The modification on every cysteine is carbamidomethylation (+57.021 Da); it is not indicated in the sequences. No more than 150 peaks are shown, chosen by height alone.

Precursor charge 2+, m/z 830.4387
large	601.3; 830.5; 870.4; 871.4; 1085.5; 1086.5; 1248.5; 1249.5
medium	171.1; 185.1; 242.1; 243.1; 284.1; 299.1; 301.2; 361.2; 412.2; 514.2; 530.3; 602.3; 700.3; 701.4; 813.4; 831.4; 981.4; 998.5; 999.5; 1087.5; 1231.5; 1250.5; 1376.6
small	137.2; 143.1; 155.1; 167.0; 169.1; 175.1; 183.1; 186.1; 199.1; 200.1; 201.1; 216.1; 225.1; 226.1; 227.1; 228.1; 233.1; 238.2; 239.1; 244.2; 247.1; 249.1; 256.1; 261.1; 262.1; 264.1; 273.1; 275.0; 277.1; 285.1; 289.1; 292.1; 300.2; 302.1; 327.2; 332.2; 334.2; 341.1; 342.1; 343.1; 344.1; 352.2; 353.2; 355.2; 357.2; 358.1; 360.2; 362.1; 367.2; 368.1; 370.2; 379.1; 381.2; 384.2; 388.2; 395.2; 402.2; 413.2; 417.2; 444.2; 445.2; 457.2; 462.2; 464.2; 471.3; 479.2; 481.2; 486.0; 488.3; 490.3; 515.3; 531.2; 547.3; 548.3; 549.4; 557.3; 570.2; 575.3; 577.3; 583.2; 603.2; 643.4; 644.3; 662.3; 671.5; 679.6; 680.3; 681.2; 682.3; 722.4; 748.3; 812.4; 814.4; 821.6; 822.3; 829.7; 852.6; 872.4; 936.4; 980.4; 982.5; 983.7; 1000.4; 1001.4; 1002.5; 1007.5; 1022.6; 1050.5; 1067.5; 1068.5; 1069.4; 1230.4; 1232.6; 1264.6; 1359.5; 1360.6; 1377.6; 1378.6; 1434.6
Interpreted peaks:
| m/z | ion |
|---|---|
| 143.1 | a2 |
| 167.0 | y1-H2O |
| 171.1 | b2 |
| 185.1 | y1 |
| 238.2 | y2-H2O |
| 239.1 | y2-NH3 |
| 256.1 | y2 |
| 284.1 | b3 |
| 352.2 | y3-H2O |
| 353.2 | y3-NH3 |
| 370.2 | y3 |
| 384.2 | a4 |
| 395.2 | b4-NH3 |
| 412.2 | b4 |
| 413.2 | b4 isotope |
| 457.2 | y4 |
| 514.2 | y5 |
| 515.3 | y5 isotope |
| 547.3 | a5 |
| 557.3 | b5-H2O |
| 575.3 | b5 |
| 583.2 | y6-H2O |
| 601.3 | y6 |
| 602.3 | y6 isotope |
| 662.3 | b6 |
| 682.3 | y7-H2O |
| 700.3 | y7 |
| 701.4 | y7 isotope |
| 813.4 | y8 |
| 814.4 | y8 isotope |
| 870.4 | y9 |
| 871.4 | y9 isotope |
| 980.4 | y10-H2O |
| 981.4 | y10-NH3 |
| 982.5 | y10-NH3 isotope |
| 998.5 | y10 |
| 999.5 | y10 isotope |
| 1067.5 | y11-H2O |
| 1085.5 | y11 |
| 1086.5 | y11 isotope |
| 1231.5 | y12-NH3 |
| 1232.6 | y12-NH3 isotope |
| 1248.5 | y12 |
| 1249.5 | y12 isotope |
| 1359.5 | y13-NH3 |
| 1360.6 | y13-NH3 isotope |
| 1376.6 | y13 |
| 1377.6 | y13 isotope |
Best hit: LGLQYSQGLVSGSNAR[+10.0083]
Certainty: 99%
Mods: a heavy SILAC label on R16 | Elemental formula: C64[13C]6H116N18[15N]4O24 | Organism: Homo sapiens | Neutral mass: 1658.863 Da | Residues whose order the peaks leave open: L1-G2

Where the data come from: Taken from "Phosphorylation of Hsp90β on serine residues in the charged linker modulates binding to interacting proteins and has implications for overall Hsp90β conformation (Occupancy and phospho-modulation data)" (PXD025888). Taxonomy: Homo sapiens. The experiment used Orbitrap Fusion as its mass spectrometer. Fragment masses are of low resolution, good to about 0.5 m/z.